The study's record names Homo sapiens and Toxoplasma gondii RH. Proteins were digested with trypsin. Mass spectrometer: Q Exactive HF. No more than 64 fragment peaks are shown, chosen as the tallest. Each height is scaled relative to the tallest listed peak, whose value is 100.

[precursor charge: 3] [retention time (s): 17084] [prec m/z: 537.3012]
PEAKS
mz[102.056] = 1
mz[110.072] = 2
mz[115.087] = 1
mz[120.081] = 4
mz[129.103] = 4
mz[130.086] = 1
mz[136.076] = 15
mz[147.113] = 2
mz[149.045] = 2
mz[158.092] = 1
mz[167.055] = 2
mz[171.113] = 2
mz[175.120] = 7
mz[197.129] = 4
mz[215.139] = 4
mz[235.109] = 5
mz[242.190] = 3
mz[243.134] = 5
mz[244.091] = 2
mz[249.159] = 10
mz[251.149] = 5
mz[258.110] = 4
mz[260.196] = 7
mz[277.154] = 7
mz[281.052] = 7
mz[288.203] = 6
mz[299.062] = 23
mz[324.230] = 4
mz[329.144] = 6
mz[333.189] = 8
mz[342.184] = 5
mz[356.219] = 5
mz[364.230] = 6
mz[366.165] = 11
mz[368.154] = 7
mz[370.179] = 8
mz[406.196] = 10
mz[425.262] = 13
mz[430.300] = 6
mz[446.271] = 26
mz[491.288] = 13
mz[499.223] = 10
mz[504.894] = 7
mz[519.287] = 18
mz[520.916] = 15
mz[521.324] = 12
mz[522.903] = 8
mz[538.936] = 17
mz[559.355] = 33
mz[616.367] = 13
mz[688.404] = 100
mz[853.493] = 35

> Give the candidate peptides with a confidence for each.
YIELLYQAADAVLK
Confidence: 0.99

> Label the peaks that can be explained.
102.06 → immonium E
129.10 → y1-H2O
130.09 → y1-NH3
136.08 → immonium Y
147.11 → y1
249.16 → a2
260.20 → y2
277.15 → b2
406.20 → b3
430.30 → y4
491.29 → a4
519.29 → b4
616.37 → y6